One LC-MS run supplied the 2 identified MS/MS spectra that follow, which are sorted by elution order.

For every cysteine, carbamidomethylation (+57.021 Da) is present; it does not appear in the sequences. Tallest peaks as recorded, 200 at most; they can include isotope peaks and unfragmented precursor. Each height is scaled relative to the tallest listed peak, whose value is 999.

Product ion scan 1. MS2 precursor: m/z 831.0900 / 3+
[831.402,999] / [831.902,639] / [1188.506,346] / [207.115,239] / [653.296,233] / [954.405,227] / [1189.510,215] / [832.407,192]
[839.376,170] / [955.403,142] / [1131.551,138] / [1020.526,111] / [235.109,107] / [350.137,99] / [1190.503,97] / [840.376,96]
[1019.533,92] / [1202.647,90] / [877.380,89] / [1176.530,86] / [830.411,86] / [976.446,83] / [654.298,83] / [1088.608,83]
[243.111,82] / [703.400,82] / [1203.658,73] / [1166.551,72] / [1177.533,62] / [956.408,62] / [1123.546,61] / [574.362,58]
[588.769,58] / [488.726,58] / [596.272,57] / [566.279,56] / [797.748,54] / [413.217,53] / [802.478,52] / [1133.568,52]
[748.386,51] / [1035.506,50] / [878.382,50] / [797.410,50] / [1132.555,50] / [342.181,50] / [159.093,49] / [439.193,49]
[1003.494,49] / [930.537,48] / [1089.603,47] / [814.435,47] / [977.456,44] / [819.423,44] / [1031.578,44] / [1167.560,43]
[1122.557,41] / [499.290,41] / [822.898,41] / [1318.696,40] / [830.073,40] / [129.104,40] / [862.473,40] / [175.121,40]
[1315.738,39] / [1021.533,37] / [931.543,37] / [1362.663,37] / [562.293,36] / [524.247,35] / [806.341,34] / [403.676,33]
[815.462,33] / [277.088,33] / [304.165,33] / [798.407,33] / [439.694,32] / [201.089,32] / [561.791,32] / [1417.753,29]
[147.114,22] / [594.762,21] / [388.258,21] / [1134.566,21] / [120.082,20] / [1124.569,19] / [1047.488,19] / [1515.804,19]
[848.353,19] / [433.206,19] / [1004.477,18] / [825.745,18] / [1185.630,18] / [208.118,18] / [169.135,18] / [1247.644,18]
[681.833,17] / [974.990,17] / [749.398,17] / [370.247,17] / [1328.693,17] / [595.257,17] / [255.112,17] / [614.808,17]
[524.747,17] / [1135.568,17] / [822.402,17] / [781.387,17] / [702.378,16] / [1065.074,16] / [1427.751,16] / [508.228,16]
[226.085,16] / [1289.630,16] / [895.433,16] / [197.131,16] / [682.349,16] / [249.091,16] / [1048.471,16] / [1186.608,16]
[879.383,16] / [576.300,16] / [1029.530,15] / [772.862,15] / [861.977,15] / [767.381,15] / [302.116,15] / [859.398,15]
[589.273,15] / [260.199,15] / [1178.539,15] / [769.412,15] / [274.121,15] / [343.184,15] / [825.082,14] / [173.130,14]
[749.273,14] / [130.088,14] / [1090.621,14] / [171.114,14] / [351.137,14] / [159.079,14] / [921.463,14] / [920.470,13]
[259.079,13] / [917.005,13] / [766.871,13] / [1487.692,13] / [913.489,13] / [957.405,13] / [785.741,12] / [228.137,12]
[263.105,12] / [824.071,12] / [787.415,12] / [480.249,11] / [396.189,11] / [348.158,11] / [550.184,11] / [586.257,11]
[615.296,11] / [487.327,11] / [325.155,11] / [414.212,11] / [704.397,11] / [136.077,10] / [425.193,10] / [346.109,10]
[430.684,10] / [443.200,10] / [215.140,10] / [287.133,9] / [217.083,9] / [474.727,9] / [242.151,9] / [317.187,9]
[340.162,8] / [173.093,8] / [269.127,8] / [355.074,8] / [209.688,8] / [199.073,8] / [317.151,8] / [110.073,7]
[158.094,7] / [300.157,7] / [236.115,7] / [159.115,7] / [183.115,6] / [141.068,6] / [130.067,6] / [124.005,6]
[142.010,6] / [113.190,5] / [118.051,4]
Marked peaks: y1 147.114, y2 260.199, y3 388.258, y4 487.327, y5 574.362, y6 703.400, y7 802.478, y8 930.537, y9 1031.578, y10 1088.608, y11 1202.647, y12 1315.738, y14 1515.804, b7 806.341, b7++ 403.676, b8 877.380, b8++ 439.193, b9 976.446, b9++ 488.726, b10 1047.488, b10++ 524.247, b11 1176.530, b11++ 588.769, b12 1289.630, y1-H2O 129.104, y1-NH3 130.088, y3-H2O 370.247, y11-NH3 1185.630, y13-NH3 1427.751, b8-NH3++ 430.684, b15-NH3++ 772.862, precursor-H2O+++ 825.082, AVA internal 242.151, VAE internal 300.157, b8++ isotope 439.694, b10++ isotope 524.747, b11++ isotope 589.273, b8 isotope 878.382, b8 2nd isotope 879.383, y8 isotope 931.543, b9 isotope 977.456, y10 isotope 1089.603, b11 isotope 1177.533, b11 2nd isotope 1178.539, y11 isotope 1203.658
Top hit: KM[+15.9949]ESADQAVAELNGTQVESVQLK
Estimated probability: 99%
Precursor mass error: +8.4 ppm | Protein's organism: Homo sapiens | Measured neutral mass: 2490.248 Da | Residues the ladder does not order: K1-Q7

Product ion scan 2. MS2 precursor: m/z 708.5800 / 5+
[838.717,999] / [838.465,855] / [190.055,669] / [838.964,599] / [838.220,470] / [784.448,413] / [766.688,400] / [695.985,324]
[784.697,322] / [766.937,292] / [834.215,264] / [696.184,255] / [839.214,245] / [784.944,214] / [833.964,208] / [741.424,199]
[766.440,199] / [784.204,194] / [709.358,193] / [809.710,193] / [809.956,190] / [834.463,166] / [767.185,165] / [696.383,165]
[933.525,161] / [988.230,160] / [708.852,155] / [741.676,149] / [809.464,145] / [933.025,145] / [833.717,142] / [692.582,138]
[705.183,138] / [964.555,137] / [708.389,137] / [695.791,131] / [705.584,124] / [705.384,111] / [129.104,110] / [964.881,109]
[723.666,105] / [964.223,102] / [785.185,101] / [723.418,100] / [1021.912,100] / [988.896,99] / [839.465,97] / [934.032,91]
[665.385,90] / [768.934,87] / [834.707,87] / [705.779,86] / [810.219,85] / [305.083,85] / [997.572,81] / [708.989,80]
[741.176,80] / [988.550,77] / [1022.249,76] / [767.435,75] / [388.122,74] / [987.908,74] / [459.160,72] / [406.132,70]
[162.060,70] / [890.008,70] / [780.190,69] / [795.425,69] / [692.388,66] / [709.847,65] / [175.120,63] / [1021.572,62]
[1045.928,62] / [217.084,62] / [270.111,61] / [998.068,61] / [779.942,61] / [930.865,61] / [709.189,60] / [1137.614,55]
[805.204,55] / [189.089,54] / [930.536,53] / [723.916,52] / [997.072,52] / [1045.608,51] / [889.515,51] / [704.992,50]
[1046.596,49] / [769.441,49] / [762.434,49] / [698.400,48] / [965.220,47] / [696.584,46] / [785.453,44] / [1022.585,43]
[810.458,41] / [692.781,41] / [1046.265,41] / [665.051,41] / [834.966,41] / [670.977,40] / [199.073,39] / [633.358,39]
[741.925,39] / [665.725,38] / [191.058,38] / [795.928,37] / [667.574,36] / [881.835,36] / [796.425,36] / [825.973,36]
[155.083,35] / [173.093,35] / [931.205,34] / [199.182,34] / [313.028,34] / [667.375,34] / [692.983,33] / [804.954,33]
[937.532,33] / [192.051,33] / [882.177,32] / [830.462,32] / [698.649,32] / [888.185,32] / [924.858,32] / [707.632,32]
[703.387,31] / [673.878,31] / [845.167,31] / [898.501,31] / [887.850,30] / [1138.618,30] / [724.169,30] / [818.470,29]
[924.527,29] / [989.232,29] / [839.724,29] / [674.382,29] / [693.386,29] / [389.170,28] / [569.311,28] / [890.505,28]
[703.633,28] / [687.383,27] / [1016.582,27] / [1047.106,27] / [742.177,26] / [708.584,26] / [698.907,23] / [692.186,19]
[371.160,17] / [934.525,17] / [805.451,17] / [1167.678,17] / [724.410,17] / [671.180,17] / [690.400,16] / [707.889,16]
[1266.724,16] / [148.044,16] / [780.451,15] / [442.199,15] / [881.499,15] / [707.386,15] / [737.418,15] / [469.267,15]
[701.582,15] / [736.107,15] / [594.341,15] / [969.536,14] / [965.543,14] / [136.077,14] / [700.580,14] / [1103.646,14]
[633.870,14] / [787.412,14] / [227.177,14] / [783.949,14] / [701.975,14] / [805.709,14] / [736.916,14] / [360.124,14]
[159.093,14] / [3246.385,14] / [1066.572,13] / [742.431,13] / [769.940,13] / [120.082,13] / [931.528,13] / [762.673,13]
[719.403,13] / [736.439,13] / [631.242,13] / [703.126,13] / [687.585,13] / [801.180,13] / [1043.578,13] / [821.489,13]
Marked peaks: y1 175.120, y5 594.341, y8 937.532, y8++ 469.267, y9 1066.572, y10 1137.614, y10++ 569.311, y11++ 633.358, y14++ 768.934, y17++ 889.515, y18++ 933.025, y19++ 997.072, y19+++ 665.051, y26+++ 930.536, y27+++ 964.223, y29+++ 1021.572, b1 190.055, b2 305.083, b3 406.132, y7-H2O 818.470, b3-H2O 388.122, b4-H2O 459.160, b6-H2O 631.242, a1 162.060, precursor-NH3^5 705.183, precursor^5 708.584, imm F 120.082, b1 isotope 191.058, y19+++ isotope 665.385, y19+++ 2nd isotope 665.725, precursor-NH3^5 isotope 705.384, precursor-NH3^5 2nd isotope 705.584, precursor-NH3^5 3rd isotope 705.779, y14++ isotope 769.441, y14++ 2nd isotope 769.940, y17++ isotope 890.008, y17++ 2nd isotope 890.505, y26+++ isotope 930.865, y26+++ 2nd isotope 931.205, y18++ isotope 933.525, y18++ 2nd isotope 934.032, y18++ 3rd isotope 934.525, y27+++ isotope 964.555, y19++ isotope 997.572, y19++ 2nd isotope 998.068, y29+++ isotope 1021.912, y29+++ 2nd isotope 1022.249, y29+++ 3rd isotope 1022.585, y10 isotope 1138.618
Top hit: [+42.0106]-M[+15.9949]DTATATEQAKQLVKSGAISAIKAETKNSGFKR
Estimated probability: 90%
Precursor mass error: +4.9 ppm | Protein's organism: Homo sapiens | Measured neutral mass: 3537.864 Da | Residues the ladder does not order: T5-A6, E8-V14, G17-I19, S20-I22, T26-N28, S29-K32

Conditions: The sample was obtained from Homo sapiens. The peptide ions were fragmented by HCD.